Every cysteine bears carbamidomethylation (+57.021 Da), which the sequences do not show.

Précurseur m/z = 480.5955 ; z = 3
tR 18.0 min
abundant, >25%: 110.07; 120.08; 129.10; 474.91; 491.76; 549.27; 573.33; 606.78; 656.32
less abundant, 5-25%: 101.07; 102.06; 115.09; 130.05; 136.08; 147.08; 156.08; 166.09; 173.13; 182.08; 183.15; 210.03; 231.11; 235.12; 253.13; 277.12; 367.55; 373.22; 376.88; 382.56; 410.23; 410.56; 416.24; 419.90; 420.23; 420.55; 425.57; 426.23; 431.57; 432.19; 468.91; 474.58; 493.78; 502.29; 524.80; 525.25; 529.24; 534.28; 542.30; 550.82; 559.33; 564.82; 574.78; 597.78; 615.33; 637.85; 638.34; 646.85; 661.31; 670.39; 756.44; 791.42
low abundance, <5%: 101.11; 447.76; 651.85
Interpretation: KAREGKLQPHEF
Estimated confidence: very strong, 99%
Modified residues: none
Calculated mass: 1438.7681 Da
Precursor mass error: -2.4 ppm
Explained intensity: 25%
Backbone bonds with an ion: 6 of 11
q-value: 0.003
Organism: Homo sapiens
Residues the ladder does not order: K1-G5, L7-Q8
Ion assignments: 101.07 Imm-Q | 101.11 a1 | 102.06 Imm-E | 110.07 Imm-H | 120.08 Imm-F | 166.09 y1 | 277.12 y2-18 | 432.19 y3 | 447.76 b8-17^2+ | 529.24 y4 | 542.30 b5 | 573.33 b10^2+ | 637.85 b11^2+ | 670.39 b6

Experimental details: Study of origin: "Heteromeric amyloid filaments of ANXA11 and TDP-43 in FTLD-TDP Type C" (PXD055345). In terms of species, the sample is from Homo sapiens. Sample details: material: prefrontal cortex, sarkosyl-insoluble filament extract; clinical group: FTLD-TDP type C; extract: sarkosyl-insoluble, chymotrypsin digest; fraction: 2. Peptides were generated by digestion with chymotrypsin. The mass spectrometer used was Q Exactive Plus, with HCD as the fragmentation method.